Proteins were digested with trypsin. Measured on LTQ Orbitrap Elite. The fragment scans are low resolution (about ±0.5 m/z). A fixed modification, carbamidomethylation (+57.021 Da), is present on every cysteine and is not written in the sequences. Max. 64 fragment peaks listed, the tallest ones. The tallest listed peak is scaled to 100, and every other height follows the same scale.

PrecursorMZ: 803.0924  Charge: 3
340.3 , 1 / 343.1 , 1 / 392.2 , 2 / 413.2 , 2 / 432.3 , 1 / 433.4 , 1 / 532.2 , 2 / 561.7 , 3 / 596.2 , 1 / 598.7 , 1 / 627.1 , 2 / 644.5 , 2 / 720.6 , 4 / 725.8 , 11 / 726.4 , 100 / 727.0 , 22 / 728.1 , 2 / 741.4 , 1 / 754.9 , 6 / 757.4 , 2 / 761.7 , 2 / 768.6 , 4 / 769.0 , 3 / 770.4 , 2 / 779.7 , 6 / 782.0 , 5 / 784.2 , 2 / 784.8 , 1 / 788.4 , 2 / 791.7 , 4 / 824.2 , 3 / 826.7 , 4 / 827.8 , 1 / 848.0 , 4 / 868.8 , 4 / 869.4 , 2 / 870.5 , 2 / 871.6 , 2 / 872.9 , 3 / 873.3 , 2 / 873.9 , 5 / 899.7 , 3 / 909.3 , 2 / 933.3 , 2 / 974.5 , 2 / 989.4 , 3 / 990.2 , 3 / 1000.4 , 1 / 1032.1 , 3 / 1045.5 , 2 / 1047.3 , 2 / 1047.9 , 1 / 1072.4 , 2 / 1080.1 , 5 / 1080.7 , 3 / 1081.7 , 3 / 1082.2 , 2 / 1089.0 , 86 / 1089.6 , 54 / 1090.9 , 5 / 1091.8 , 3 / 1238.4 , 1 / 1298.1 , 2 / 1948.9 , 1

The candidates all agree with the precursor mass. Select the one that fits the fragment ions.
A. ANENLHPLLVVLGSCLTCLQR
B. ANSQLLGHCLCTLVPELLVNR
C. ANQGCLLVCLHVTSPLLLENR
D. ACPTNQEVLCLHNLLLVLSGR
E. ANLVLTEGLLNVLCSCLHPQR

Selected: D, ACPTNQEVLCLHNLLLVLSGR. Matched b and y ions: 4 for A, 2 for B, 3 for C, 11 for D and 1 for E.

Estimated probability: 99%
Fragment ions:
mz,ion
561.7,y10 2+
754.9,y13 2+
868.8,y15 2+
989.4,y17 2+
726.4,y19 3+
779.7,y20 3+
1089.0,y19 2+ or b19 2+